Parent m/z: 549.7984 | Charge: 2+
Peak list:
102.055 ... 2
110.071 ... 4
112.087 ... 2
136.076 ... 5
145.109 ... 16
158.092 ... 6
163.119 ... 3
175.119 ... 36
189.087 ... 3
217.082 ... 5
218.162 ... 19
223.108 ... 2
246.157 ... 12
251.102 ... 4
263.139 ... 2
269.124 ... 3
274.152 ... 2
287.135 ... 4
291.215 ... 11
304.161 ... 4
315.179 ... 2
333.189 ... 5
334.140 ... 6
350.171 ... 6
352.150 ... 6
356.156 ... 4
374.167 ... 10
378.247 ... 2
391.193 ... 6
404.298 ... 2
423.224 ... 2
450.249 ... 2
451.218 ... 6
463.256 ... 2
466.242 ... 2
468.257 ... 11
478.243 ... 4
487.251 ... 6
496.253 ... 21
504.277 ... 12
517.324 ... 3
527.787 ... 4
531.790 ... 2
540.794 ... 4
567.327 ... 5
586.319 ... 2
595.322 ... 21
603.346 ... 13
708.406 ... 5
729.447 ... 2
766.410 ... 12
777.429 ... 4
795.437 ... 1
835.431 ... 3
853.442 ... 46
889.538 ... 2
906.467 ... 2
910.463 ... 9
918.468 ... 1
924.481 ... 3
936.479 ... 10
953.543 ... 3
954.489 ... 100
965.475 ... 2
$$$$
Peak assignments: y1 at 175.119, y2 at 304.161, y3 at 391.193, y4 at 504.277, y5 at 603.346, y6 at 766.410, y7 at 853.442, b1 at 246.157, b2 at 333.189, b3 at 496.253, b4 at 595.322, b5 at 708.406, b6 at 795.437, b7 at 924.481, y1-NH3 at 158.092, y2-NH3 at 287.135, y3-NH3 at 374.167, y4-NH3 at 487.251, y5-NH3 at 586.319, y7-H2O at 835.431, b2-H2O at 315.179, b3-H2O at 478.243, b6-H2O at 777.429, b7-H2O at 906.467, a1 at 218.162, a3 at 468.257, a4 at 567.327, parent-H2O^2+ at 540.794, internal SE-CO at 189.087, internal SE at 217.082, internal SY-CO at 223.108, internal SY at 251.102, internal YV at 263.139, internal SYV at 350.171, internal SYVL at 463.256, imm. E at 102.055, imm. R-NH3 at 112.087, imm. Y at 136.076, cleaved tag at 145.109
Putative IDs:
1. (+144.10)-TSYVLSER (0.99)
Modifications: an iTRAQ 4-plex tag on the N-terminus | Elemental formula: C45[13C]3H79N12[15N]O16 | Calculated mass: 1097.5839 Da | Cleavages seen: 7 of 7 | Protein's organism: Mus musculus | Order not shown by the fragments: none

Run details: This sample is of Mus musculus origin. Sample conditions: material: sperm; itraq mix: Cmtm4 knockout and wild type. Cleaved with trypsin. What were the spectra measured on? Q Exactive.